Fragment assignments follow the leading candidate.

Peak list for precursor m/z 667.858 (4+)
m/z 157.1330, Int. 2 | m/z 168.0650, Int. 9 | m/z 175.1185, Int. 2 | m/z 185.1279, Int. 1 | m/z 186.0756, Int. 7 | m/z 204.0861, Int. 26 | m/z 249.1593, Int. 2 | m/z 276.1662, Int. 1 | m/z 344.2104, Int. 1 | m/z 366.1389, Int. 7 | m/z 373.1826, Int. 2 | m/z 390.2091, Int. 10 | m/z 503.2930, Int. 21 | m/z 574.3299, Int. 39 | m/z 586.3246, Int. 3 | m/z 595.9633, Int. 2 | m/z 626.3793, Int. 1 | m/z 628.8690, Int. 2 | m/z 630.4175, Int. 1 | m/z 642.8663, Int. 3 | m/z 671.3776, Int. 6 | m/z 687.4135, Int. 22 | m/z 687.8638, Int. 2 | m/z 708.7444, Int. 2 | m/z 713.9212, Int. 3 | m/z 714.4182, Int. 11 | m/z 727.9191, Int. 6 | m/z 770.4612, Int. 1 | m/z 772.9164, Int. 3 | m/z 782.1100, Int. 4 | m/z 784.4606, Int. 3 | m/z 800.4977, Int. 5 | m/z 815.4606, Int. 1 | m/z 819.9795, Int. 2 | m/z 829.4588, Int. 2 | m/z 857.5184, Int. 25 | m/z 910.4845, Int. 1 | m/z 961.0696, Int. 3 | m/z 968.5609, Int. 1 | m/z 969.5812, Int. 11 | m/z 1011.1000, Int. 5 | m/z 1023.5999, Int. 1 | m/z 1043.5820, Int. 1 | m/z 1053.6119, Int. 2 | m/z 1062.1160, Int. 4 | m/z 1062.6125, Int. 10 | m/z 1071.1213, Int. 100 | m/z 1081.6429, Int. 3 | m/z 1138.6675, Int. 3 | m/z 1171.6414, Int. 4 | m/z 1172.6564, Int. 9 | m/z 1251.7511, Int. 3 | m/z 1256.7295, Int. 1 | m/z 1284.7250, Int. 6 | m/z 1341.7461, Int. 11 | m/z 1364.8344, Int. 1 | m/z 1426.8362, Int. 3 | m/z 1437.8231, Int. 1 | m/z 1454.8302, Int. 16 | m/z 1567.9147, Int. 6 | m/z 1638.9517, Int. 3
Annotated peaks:
int LA-CO 157.1330
HexNAc-2H2O 168.0650
y1+ 175.1185
int LA 185.1279
HexNAc-H2O 186.0756
HexNAc 204.0861
y2+ 276.1662
y6++ 344.2104
HexHexNAc 366.1389
y3-NH3+ 373.1826
y3+ 390.2091
y4+ 503.2930
y5+ 574.3299
b11++ 626.3793
y6+ 687.4135
y13++ 713.9212
Y1+++ 714.4182
Y2+++ 782.1100
y7+ 800.4977
y8+ 857.5184
b8+ 968.5609
Y0++ 969.5812
Y1++ 1071.1213
b9+ 1081.6429
b10+ 1138.6675
Y2++ 1172.6564
b11+ 1251.7511
b12+ 1364.8344
y13+ 1426.8362
First choice: KLRN(+730.26)LTNQLGLLAINTR
Posterior probability: 0.90
Lower-ranked matches: n/a
Mods: an N-glycan of composition HexNAc2Hex2 on N4; Calculated monoisotopic mass: 2667.4178 Da; Explained intensity: 74%; Backbone bonds with an ion: 10 of 16; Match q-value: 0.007; Source protein: Myeloperoxidase (Mpo, P11247); Neutral mass: 2667.403 Da; Stretches of unproven order: K1-N4, L5-Q8

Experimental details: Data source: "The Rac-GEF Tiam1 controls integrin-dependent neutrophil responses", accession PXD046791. The biological material was derived from Mus musculus. GST-Rac1-G15A pull-down on glutathione beads from fMLP-treated neutrophils; short SDS-PAGE, in-gel trypsin digestion, high-pH reversed-phase fractionation into four fractions (Oasis HLB tips); nanoLC-MS/MS on Orbitrap with FAIMS-Pro. The sample was digested using trypsin. The spectra come from Orbitrap Fusion Lumos, and fragmentation was by HCD.